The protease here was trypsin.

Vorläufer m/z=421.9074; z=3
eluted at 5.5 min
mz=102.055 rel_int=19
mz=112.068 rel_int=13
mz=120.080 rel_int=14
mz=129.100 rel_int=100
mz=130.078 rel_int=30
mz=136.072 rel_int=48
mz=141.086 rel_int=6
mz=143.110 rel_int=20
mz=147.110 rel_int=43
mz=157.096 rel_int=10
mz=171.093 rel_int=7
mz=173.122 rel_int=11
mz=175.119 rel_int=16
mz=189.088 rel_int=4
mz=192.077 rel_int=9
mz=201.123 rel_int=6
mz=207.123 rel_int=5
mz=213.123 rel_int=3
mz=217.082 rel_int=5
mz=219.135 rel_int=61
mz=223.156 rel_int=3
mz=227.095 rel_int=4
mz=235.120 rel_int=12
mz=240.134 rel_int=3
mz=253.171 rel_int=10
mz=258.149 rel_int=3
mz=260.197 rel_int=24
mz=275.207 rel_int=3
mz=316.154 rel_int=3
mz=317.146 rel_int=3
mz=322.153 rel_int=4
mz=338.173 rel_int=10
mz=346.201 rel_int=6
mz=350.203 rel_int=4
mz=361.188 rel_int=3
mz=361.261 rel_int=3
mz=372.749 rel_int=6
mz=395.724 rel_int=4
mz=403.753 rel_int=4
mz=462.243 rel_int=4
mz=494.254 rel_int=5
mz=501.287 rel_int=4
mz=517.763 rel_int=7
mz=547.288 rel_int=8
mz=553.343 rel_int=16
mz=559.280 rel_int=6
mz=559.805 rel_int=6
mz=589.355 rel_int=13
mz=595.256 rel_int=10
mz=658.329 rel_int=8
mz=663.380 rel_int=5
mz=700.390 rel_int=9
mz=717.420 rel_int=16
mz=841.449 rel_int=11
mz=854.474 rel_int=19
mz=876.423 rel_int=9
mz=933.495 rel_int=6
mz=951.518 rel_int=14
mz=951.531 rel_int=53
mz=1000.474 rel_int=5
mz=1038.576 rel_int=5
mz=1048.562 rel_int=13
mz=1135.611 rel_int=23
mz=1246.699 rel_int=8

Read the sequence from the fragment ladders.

The precursor is at m/z 421.9074, its charge is 3+, and its neutral mass is 1262.700 Da.

From the C-terminus, the y series, with water plus one proton (19.018) as its origin:
y1 147.110: +128.092 = K
y2 260.197: +113.087 = L/I
y? 589.355: +329.158 = an unassigned stretch
y? 717.420: +128.065 = Q
y? 854.474: +137.054 = H
y? 951.531: +97.057 = P
y? 1038.576: +87.045 = S
y? 1135.611: +97.035 = P
From: last y ion; to: whole peptide (MH+); difference: 128.10 = K

The steps fix KPSPHQ{329.158}LK, where a mass stands for residues that they leave open. Read L as L or I.

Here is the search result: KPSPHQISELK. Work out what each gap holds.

ISE accounts for the 329.158 gap (calc. 329.159).
The whole peptide comes to 1262.698 Da, against 1262.700 measured.

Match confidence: 99%
Fragment matches:
102.055  imm. E
147.110  y1+
157.096  b3++
260.197  y2+
322.153  internal SPH
350.203  y6-H2O++
494.254  b9-NH3++
547.288  b5+
559.805  y10-NH3++
589.355  y5+
658.329  b6-NH3+
700.390  y6-NH3+
717.420  y6+
854.474  y7+
951.531  y8+
1038.576  y9+
1135.611  y10+